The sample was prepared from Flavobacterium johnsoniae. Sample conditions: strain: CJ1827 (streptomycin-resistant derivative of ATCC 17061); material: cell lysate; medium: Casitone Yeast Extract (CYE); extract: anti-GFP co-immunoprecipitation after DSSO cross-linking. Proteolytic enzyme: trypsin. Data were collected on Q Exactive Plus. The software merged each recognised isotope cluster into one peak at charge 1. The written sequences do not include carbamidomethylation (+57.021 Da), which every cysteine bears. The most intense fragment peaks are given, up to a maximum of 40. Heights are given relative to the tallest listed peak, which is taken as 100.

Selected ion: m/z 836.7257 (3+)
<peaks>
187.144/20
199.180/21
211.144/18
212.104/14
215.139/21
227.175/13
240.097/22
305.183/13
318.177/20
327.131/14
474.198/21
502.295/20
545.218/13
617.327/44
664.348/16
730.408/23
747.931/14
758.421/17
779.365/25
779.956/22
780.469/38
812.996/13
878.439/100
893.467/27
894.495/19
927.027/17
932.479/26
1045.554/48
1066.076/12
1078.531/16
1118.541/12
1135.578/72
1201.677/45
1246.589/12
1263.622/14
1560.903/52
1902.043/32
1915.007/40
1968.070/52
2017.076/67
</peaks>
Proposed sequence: not identified